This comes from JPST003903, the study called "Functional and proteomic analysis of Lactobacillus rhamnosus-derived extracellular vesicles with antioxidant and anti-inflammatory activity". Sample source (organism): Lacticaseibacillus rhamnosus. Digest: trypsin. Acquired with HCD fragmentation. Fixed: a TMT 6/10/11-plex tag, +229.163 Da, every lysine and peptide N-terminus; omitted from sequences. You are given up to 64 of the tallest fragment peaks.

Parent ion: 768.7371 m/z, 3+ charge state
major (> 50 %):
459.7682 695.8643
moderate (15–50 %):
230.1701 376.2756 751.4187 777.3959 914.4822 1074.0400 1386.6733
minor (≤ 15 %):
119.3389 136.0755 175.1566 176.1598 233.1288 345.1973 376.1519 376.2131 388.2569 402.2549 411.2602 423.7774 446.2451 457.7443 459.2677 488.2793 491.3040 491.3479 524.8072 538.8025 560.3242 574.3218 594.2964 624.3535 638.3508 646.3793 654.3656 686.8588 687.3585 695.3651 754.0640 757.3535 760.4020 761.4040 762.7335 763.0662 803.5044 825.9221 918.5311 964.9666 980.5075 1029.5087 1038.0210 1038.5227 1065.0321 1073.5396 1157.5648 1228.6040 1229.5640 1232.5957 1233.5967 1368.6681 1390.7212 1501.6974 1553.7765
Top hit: DTKN[+0.9840]GTAQDYPYDK
Assignment confidence: 0.99
Could also be: none found
Calculated monoisotopic mass: 2303.1890 Da | Bond coverage: 13 of 13 | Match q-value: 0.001 | Measured neutral mass: 2303.189 Da
Marked peaks: 136.08 (imm Y), 230.17 (tag ion), 345.20 (b1), 376.15 (int. DYP), 376.21 (y4 2+), 376.28 (y1), 402.25 (b3 2+), 446.25 (b2), 457.74 (y5 2+), 459.77 (b4 2+), 488.28 (b5 2+), 491.30 (y2), 538.80 (b6 2+), 574.32 (b7 2+), 638.35 (b8 2+), 654.37 (y3), 686.86 (b9-H2O 2+), 687.36 (b9-H2O 2+ isotope), 695.86 (b9 2+), 751.42 (y4), 762.73 (prec-H2O 3+), 763.07 (prec-NH3 3+), 777.40 (b10 2+), 803.50 (b3), 825.92 (b11 2+), 914.48 (y5), 918.53 (b4), 964.97 (b13 2+), 980.51 (y13 2+), 1029.51 (y6), 1157.56 (y7), 1228.60 (y8), 1368.67 (y10-H2O), 1386.67 (y10), 1390.72 (b9), 1501.70 (y11), 1553.78 (b10)